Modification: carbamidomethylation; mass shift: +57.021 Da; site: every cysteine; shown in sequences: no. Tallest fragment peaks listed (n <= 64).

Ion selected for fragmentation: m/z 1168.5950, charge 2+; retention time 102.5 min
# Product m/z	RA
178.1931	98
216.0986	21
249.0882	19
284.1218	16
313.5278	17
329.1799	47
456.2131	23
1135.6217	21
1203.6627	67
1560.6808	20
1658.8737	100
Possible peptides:
* TNLYWPGTAEPLLVSSPEHPK, 0.60
Precursor neutral mass: 2335.175 Da
Ion assignments: 216.0986 b2; 329.1799 b3; 1203.6627 y11; 1658.8737 y16

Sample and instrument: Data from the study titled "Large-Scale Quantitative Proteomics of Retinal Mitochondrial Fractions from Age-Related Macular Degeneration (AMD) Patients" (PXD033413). Source species: Homo sapiens. Experimental condition: material: retinal pigment epithelium, organelle-enriched fraction; clinical group: early AMD (Minnesota Grading System stage 2). Digestion enzyme: trypsin. Spectra from Orbitrap Fusion Lumos.